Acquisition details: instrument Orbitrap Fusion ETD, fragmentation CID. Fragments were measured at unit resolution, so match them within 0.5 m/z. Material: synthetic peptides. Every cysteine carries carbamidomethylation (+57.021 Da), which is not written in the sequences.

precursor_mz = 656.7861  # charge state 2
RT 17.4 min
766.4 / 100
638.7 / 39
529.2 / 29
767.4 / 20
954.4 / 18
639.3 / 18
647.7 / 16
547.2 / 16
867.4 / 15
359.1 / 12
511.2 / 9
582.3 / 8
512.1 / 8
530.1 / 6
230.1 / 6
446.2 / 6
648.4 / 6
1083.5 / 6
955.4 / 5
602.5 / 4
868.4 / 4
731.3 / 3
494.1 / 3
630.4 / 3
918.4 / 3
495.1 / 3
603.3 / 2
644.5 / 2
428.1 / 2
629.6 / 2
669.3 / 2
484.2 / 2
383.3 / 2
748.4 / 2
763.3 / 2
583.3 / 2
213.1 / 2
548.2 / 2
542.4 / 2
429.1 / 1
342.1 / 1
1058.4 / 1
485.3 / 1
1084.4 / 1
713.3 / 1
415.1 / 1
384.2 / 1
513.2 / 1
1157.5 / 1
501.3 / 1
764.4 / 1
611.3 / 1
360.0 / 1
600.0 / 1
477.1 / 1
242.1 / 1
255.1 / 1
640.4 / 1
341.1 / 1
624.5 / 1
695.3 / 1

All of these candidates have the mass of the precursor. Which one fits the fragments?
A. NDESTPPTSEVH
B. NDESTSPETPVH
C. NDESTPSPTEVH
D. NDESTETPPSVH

Option: C; peptide: NDESTPSPTEVH. Matched b and y ions: 17 for A, 16 for B, 20 for C and 15 for D.

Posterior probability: 99%
Explained peaks: 582.3 [y5], 766.4 [y7 +PS], 867.4 [y8 +T], 954.4 [y9 +S], 1083.5 [y10 +E], 230.1 [b2 +ND], 359.1 [b3 +E], 446.2 [b4 +S], 547.2 [b5 +T], 731.3 [b7 +PS], 428.1 [b4-H2O], 529.2 [b5-H2O], 647.7 [precursor-H2O++], 360.0 [b3 M+1], 548.2 [b5 M+1], 583.3 [y5 M+1], 767.4 [y7 M+1], 868.4 [y8 M+1], 955.4 [y9 M+1], 1084.4 [y10 M+1]